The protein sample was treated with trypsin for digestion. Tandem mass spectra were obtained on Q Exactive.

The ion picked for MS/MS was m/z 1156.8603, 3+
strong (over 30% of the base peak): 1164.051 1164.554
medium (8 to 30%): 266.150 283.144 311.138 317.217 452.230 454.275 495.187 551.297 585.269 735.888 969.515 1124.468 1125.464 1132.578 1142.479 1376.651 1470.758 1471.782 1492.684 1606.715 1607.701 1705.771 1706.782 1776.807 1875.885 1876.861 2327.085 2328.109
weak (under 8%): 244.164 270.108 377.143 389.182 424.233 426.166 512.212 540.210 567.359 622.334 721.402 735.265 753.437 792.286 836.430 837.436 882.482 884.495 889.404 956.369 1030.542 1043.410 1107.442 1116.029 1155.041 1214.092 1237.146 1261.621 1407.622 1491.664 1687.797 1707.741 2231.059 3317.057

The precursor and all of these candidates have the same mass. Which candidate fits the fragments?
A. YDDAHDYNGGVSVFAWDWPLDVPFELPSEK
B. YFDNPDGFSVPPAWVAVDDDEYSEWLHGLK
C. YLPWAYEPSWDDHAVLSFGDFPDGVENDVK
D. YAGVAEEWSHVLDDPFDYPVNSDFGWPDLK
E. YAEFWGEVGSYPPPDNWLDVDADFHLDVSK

Selected: B, YFDNPDGFSVPPAWVAVDDDEYSEWLHGLK.

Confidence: firm
Peak labels: 1164.554 y20 2+ isotope; 1164.051 y20 2+; 1776.807 y15; 1606.715 y13; 283.144 a2; 1706.782 y14 isotope; 551.297 internal PPAWV; 1142.479 b10; 452.230 internal PPAW; 1125.464 b10-NH3; 1132.578 y9; 454.275 y4; 266.150 internal PPA; 1705.771 y14; 969.515 y8; 317.217 y3; 1875.885 y16; 2327.085 y20; 1124.468 b10-H2O; 1376.651 y11; 311.138 b2; 622.334 internal PPAWVA; 753.437 y6; 1407.622 b13; 1491.664 y12; 540.210 b4; 426.166 b3; 1261.621 y10; 956.369 b8; 567.359 y5; 270.108 internal PDG; 882.482 y7; 735.265 b6-NH3; 377.143 internal FDN; 1155.041 y20-H2O 2+; 792.286 b7-NH3; 512.212 a4; 1043.410 b9